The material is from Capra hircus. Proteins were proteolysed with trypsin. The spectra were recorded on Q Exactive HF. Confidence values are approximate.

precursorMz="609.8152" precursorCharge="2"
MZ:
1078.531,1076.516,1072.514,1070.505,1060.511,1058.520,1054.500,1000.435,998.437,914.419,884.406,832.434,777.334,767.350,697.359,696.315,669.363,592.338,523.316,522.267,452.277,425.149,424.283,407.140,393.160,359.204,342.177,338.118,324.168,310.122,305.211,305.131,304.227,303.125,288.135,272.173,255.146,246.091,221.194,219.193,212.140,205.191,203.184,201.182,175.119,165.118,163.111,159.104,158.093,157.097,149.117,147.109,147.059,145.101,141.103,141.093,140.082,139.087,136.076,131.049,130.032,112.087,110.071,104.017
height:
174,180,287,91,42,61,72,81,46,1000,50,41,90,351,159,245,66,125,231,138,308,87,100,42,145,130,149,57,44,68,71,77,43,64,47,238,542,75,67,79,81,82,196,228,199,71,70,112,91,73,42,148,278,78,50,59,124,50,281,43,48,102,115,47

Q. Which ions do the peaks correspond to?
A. 175.119 y1, 272.173 y2, 359.204 y3, 522.267 y4, 696.315 y5, 767.350 y6, 452.277 b1, 523.316 b2, 697.359 b3, 158.093 y1-NH3, 255.146 y2-NH3, 342.177 y3-NH3, 424.283 a1, 669.363 a3, 407.140 internal C[+71.0371]YS-H2O, 425.149 internal C[+71.0371]YS, 112.087 Imm-R-NH3, 136.076 Imm-Y, 305.211 cleaved tag

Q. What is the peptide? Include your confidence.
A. [+304.2054]-FAC[+71.0371]YSPR [0.90]

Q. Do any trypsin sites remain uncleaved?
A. Missed cleavages: none.